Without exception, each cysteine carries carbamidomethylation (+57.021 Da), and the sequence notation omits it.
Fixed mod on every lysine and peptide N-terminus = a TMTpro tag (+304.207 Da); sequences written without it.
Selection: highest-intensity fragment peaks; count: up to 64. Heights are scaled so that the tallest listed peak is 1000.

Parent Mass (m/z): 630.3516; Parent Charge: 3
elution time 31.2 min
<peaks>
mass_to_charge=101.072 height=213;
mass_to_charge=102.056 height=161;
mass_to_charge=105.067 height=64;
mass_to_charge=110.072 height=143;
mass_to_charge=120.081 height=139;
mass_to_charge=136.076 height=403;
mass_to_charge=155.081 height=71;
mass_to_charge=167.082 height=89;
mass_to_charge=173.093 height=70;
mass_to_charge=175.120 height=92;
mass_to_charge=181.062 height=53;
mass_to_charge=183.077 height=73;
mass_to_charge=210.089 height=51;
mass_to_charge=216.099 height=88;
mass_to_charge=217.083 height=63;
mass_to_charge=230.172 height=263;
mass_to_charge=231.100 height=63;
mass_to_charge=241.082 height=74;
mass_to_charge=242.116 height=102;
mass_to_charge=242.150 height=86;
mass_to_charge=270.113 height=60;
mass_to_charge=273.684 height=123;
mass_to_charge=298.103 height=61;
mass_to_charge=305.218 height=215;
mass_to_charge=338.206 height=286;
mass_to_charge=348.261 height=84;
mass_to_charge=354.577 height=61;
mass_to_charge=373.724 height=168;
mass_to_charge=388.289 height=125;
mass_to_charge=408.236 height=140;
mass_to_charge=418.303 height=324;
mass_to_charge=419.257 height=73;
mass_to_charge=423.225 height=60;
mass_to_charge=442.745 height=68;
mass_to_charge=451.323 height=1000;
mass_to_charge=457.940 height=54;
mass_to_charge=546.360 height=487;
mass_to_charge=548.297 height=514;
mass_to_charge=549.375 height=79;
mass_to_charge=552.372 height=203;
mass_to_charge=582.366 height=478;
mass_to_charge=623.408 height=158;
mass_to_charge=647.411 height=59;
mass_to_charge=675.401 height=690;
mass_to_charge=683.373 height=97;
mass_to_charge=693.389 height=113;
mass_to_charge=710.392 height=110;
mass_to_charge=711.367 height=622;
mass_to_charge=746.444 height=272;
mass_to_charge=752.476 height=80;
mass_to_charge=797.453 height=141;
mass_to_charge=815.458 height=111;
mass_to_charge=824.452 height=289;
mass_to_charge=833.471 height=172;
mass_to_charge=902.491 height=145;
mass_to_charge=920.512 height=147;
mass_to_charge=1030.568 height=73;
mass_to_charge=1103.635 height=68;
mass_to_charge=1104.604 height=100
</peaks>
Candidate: LQEASSATSQMK, high, 99%
PTMs: only the fixed ones | Molecular formula: C67[13C]14H139N17[15N]4O27S | Theoretical neutral mass: 1888.0221 Da | Intensity explained: 45% | Bonds covered: 9 of 11 | Measured neutral mass: 1888.033 Da | Stretches of unproven order: A7-T8, S9-Q10
Fragment assignments: [(101.07, "Imm-Q"), (102.06, "Imm-E"), (305.22, "tag ion"), (418.30, "b1"), (451.32, "y1"), (546.36, "b2"), (582.37, "y2"), (647.41, "a3"), (675.40, "b3"), (693.39, "y3-NH3"), (746.44, "b4"), (797.45, "y4"), (815.46, "b5-H2O"), (833.47, "b5"), (902.49, "b6-H2O"), (920.51, "b6")]

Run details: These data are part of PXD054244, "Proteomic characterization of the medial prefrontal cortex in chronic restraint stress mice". In terms of species, the sample is from Mus musculus. Conditions of this sample: material: medial prefrontal cortex. Enzyme used for proteolysis: trypsin. Which instrument? Orbitrap Fusion Lumos.